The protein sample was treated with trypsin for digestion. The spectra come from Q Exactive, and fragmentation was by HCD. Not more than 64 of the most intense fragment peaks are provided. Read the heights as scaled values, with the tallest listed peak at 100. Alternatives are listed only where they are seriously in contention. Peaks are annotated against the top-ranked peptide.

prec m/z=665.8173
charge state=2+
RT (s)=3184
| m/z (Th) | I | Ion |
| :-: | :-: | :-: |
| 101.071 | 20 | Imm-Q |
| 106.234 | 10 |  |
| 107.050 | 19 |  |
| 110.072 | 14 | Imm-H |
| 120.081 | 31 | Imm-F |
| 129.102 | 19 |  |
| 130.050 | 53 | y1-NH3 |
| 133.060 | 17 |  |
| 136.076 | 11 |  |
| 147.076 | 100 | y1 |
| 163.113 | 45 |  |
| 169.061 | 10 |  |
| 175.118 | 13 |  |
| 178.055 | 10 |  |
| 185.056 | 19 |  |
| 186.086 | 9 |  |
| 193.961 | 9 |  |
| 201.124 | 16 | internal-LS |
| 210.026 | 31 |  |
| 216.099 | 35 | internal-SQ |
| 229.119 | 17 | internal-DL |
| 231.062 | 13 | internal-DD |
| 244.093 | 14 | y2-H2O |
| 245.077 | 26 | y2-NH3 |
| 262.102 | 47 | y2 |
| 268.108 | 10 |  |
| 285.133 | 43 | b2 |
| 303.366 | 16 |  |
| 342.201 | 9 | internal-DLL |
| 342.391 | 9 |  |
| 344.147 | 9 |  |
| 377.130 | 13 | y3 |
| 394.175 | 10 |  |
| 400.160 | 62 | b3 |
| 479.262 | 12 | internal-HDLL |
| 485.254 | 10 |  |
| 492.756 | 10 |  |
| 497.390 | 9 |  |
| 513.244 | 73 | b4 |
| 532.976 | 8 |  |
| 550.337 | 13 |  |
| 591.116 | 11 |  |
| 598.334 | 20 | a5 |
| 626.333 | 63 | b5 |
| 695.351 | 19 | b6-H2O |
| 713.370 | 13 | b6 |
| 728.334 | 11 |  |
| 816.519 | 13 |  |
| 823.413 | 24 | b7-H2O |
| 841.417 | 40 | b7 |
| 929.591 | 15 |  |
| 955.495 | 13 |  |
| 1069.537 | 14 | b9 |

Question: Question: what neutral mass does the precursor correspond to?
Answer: 1329.620 Da, which is the difference m/z − 1.00728 multiplied by 2.

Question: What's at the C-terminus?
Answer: Q = glutamine.

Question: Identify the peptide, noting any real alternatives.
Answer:
1) FHDLLSQLDDQ	almost certain, 99%

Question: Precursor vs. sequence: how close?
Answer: Calculation gives m/z 665.8173, hence an error of 0.0 ppm.

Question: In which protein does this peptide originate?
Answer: Signal transducer and activator of transcription 1-alpha/beta (STAT1, P42224), residues 57 to 67.